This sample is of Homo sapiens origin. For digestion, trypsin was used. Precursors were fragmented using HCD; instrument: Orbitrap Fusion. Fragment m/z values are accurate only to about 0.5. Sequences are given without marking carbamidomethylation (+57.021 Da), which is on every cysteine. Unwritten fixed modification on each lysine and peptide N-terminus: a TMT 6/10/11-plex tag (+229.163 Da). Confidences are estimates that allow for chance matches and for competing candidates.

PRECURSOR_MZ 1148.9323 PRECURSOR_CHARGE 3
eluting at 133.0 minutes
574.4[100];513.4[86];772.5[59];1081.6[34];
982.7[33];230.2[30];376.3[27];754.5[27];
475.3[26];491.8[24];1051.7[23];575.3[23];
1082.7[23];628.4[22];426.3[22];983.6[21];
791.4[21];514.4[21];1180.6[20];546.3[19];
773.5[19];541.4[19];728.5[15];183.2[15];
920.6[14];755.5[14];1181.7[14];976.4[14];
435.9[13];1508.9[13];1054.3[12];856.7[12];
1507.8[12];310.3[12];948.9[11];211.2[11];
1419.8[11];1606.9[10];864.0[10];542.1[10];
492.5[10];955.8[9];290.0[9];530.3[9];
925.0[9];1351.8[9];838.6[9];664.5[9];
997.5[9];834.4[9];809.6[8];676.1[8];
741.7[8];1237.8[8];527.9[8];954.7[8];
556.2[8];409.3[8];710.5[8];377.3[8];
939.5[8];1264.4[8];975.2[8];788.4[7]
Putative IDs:
1. SGTVPTPLVVGLGAACEVAQQEMEYDHK (0.90)
Modifications: only the fixed ones
Theoretical neutral mass: 3443.7471 Da
Precursor error: +8.1 ppm
Explained intensity: 62%
Bond coverage: 16 of 27
Protein: Cysteine desulfurase (NFS1, Q9Y697)
Position in protein: 293-320
Species: Homo sapiens
Precursor neutral mass: 3443.775 Da
Peak identities: 376.3 y1; 377.3 y1 isotope; 475.3 b3; 513.4 y2; 514.4 y2 isotope; 541.4 b9 2+; 574.4 b4; 575.3 b4 isotope; 628.4 y3; 676.1 b12 2+; 754.5 b6-H2O or y10 2+; 772.5 b6; 791.4 y4; 920.6 y5; 939.5 y13-H2O 2+; 975.2 y14-H2O 2+; 982.7 b8; 983.6 b8 isotope; 1051.7 y6; 1081.6 b9; 1082.7 b9 isotope; 1180.6 y7; 1181.7 y7 isotope; 1237.8 b11; 1419.8 y9-NH3; 1507.8 y10; 1508.9 y10 isotope; 1606.9 y11